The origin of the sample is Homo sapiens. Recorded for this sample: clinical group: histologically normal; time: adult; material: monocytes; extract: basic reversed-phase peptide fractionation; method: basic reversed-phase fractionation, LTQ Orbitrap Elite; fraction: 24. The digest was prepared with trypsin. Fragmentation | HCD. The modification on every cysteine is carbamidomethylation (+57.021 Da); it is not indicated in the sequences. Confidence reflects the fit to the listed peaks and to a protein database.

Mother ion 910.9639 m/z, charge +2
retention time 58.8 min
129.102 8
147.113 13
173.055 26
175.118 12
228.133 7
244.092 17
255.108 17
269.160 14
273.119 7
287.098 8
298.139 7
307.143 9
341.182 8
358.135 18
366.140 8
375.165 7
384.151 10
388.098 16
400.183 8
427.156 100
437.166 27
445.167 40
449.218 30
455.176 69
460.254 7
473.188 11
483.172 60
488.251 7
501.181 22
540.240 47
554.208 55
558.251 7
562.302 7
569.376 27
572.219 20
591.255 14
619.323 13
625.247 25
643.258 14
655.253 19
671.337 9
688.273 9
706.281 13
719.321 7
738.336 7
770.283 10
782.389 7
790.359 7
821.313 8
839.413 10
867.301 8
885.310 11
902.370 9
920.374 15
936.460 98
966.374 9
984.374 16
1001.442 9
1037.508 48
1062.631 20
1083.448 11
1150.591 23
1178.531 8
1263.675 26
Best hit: [Carbamyl]-EANSIIITPGYGLCAAK - 0.99
PTMs: carbamylation on the N-terminus; Precursor mass error: -0.3 ppm; Bond coverage: 14 of 16; From protein: NAD(P) transhydrogenase, mitochondrial (NNT, Q13423); Neutral mass: 1819.913 Da
Assigned peaks:
129.102,y1-H2O
147.113,y1
173.055,b1
244.092,b2
255.108,int. ANS-H2O
273.119,int. ANS
358.135,b3
375.165,int. PGYG
427.156,b4-H2O
445.167,b4
449.218,y4
488.251,int. PGYGL
540.240,b5-H2O
558.251,b5
562.302,y5
619.323,y6
671.337,b6
782.389,y7
839.413,y8
936.460,y9
1037.508,y10
1150.591,y11
1263.675,y12